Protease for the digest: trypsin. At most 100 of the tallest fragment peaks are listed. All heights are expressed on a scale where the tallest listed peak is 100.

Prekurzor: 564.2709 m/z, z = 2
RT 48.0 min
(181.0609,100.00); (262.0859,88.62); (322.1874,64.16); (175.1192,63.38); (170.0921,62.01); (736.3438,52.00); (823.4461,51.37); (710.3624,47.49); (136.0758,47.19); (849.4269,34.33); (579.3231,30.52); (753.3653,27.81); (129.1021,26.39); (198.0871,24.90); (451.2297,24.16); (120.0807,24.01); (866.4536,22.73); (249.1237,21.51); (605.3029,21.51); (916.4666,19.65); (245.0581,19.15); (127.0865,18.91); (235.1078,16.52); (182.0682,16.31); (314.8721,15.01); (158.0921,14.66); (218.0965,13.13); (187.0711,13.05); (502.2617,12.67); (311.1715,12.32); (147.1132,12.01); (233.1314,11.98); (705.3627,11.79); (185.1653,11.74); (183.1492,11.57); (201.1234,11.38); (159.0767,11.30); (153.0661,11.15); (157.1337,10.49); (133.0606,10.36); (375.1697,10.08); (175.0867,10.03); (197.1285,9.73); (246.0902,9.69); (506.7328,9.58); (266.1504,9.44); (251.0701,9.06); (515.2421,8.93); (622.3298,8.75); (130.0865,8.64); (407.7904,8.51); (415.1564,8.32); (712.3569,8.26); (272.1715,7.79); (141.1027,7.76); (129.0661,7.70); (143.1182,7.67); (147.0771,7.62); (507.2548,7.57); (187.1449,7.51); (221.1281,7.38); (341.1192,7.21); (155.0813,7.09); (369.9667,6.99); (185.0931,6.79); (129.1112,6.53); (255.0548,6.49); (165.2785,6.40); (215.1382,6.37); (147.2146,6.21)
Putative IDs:
1. NM[+15.9949]IMK[+43.0058]EFR - fairly high, 85%
2. other - very low, 15%
Modifications: oxidation on M2 and carbamylation on K5; Elemental formula: C47H78N14O14S2; Precursor error: +0.8 ppm; Intensity explained: 38%; Bond coverage: 7 of 7; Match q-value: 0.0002; Source protein: RNA helicase (PTSG_07865, F2UGJ8); Stretches of unproven order: none
Peak assignments: 120.0807 (immonium F), 158.0921 (y1-NH3), 175.1192 (y1), 198.0871 (b2-CH4SO), 245.0581 (b2-NH3), 262.0859 (b2), 311.1715 (b3-CH4SO), 322.1874 (y2), 375.1697 (b3), 451.2297 (y3), 507.2548 (y7²⁺), 605.3029 (y4-NH3), 622.3298 (y4), 736.3438 (y5-NH3), 753.3653 (y5), 849.4269 (y6-NH3), 866.4536 (y6)